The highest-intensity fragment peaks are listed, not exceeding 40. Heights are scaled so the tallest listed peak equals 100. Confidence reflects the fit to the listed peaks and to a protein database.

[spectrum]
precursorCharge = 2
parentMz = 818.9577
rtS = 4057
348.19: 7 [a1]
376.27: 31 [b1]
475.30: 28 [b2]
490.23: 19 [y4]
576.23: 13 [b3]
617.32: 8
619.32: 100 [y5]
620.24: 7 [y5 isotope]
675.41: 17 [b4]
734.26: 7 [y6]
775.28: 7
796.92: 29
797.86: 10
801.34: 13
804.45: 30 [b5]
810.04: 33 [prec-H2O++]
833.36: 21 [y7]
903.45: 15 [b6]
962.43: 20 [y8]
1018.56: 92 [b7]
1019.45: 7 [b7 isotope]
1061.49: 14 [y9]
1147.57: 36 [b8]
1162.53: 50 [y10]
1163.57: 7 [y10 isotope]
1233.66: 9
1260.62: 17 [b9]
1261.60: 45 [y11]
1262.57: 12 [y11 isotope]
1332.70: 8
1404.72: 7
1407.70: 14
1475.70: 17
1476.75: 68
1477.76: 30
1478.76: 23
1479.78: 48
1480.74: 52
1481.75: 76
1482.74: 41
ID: [+304.2071]-AVTVEVDEITTR
Certainty: near certain, 99%
Close rivals: none found
Calculated mass: 1635.9004 Da
Precursor mass error: +0.3 ppm
Matched intensity: 58%
Cleavages seen: 9 of 11
From protein: DNA repair protein RecN (KY5_1680c, A0A291Q588)
Residues: 175-186
Observed mass: 1635.901 Da

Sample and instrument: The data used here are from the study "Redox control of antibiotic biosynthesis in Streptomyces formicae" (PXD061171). Source species: Streptomyces formicae. Sample conditions: material: whole-cell biomass; medium: SFM agar; time: 5 days growth. Digestion of the proteins employed trypsin. Setup: Orbitrap Eclipse, CID. Fragments were measured at unit resolution, so match them within 0.5 m/z.